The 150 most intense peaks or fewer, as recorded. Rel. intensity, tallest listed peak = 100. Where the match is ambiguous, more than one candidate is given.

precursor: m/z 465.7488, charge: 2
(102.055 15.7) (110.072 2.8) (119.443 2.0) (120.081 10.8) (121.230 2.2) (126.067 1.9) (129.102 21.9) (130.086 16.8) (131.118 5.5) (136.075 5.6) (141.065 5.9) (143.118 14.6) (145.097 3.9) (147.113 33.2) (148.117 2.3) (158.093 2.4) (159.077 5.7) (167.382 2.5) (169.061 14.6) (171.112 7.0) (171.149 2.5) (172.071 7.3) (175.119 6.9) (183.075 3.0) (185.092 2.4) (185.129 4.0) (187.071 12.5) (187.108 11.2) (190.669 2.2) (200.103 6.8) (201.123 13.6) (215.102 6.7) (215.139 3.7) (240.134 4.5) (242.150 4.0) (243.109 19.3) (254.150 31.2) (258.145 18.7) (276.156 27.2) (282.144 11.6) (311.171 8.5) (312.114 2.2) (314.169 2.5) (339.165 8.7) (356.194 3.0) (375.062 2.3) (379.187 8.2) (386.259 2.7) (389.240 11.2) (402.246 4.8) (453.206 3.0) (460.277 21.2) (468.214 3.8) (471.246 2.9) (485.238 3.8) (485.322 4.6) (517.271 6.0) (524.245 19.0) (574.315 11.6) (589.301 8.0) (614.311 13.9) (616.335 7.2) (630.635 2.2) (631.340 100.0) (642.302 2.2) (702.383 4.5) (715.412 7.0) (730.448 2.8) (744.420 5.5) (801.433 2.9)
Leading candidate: EGIGNALEK
How sure: 99%
Modified residues: none
Chemical formula: C39H67N11O15
Precursor mass error: +1.3 ppm
Intensity explained: 66%
Observed mass: 929.483 Da
Residues whose order the peaks leave open: none
Identified fragments:
a1: 102.055
y1-H2O: 129.102
y1-NH3: 130.086
int GI-CO: 143.118
y1: 147.113
y1 M+1: 148.117
a2: 159.077
b2-H2O: 169.061
int GI: 171.112
int GN: 172.071
int AL: 185.129
b2: 187.071
int GNA: 243.109
y2-H2O: 258.145
y2: 276.156
b3-H2O: 282.144
int ALE: 314.169
b4-H2O: 339.165
int IGNA: 356.194
y3: 389.240
b5-H2O: 453.206
y4: 460.277
b6-H2O: 524.245
y5: 574.315
y6-NH3: 614.311
y6: 631.340
y7: 744.420
y8: 801.433

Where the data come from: Material from Danio rerio was analysed. The sample: material: larval heads. Protein cleavage by trypsin. Run on Q Exactive. The software merged each recognised isotope cluster into one peak at charge 1.